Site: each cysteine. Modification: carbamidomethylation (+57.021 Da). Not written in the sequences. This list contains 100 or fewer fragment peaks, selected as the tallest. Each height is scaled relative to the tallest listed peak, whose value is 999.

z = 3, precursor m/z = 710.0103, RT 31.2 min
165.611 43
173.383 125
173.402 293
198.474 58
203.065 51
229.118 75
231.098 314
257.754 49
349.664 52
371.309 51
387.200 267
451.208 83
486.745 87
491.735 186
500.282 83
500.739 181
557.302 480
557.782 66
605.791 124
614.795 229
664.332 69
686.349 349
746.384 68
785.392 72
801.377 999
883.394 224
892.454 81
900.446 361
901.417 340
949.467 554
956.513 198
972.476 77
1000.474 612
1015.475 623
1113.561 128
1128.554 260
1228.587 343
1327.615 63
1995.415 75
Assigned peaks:
| m/z | ion |
|---|---|
| 203.07 | b2 |
| 229.12 | int. LD |
| 231.10 | y2 |
| 387.20 | y3 |
| 451.21 | b9++ |
| 491.74 | b10-H2O++ |
| 500.28 | y4 |
| 500.74 | b10++ |
| 557.30 | y5 |
| 605.79 | b12-H2O++ |
| 614.80 | b12++ |
| 664.33 | b13++ |
| 686.35 | y6 |
| 801.38 | y7 |
| 883.39 | b9-H2O |
| 900.45 | y8 |
| 949.47 | b18++ |
| 972.48 | a10 |
| 1000.47 | b10 |
| 1015.48 | y9 |
| 1113.56 | b11 |
| 1128.55 | y10 |
| 1228.59 | b12 |
Candidates, best first:
1. DSEGRPTGTVLDVDEGIRPD (confident, 99%)
Calculated mass: 2127.0080 Da
Cleavages seen: 11 of 19
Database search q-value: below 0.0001
Protein: Beta-ketoadipyl-CoA thiolase (pcaF1, A0A0D8FWB8)
Residues: 202-221
Protein's organism: Ferrimicrobium acidiphilum
Observed mass: 2127.009 Da
Termini: one end was not made by the enzyme
Order taken from the database: D1-S2, E3-T9, P19-D20

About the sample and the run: The sample comes from Ferrimicrobium acidiphilum DSM 19497. Experimental condition: run type: fraction series; strain: DSM 19497; material: cells; fraction: basic reverse phase fraction 04. Protease for the digest: trypsin. Acquisition details: instrument Orbitrap Fusion, fragmentation HCD.